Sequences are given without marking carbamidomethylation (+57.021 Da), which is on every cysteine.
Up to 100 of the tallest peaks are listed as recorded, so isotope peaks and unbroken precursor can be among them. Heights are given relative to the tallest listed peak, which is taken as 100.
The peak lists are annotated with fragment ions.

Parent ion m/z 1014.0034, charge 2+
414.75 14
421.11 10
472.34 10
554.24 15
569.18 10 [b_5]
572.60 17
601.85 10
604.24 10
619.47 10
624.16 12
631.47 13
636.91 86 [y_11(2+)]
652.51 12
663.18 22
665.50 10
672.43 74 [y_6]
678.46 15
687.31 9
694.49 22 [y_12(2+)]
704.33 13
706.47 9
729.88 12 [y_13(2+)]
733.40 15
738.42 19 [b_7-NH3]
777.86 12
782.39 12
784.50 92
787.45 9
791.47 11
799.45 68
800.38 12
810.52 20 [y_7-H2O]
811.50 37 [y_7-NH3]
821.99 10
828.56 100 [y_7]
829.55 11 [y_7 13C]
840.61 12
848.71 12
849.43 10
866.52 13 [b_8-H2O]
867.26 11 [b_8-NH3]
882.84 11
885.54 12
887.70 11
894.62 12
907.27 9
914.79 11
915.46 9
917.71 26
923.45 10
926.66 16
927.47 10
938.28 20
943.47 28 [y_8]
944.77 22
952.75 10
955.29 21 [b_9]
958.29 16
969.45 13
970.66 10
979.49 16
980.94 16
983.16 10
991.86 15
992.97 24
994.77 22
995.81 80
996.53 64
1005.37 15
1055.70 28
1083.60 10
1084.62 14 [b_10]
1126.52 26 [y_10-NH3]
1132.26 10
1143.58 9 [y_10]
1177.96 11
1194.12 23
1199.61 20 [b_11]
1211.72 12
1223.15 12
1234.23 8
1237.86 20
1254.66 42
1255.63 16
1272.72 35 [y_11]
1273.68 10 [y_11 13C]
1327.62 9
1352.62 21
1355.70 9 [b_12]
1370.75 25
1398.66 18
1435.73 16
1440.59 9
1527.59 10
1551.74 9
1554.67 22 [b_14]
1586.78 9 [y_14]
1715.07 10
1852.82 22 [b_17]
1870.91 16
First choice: ALQQQADEAEDRAQGLQR
P(correct): 99%
Mods: none; Elemental formula: C81H135N29O32; Error: +4.7 ppm; Matched intensity: 33%; Cleavages seen: 11 of 17; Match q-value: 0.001; Source protein: Ras-related protein SEC4 (TPM4, A0A8I3Q4E9); Organism: Canis lupus

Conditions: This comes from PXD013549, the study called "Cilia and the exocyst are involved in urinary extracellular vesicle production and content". The origin of the sample is Canis lupus familiaris. Recorded for this sample: strain: MDCK; material: extracellular vesicles from conditioned medium; medium: MEM with 5% exosome-depleted FBS; extract: ultracentrifugation pellet, tryptic digest. The digestion used trypsin. Spectra were acquired on LTQ Orbitrap Elite. Low-resolution MS/MS; allow 0.5 m/z on fragment masses.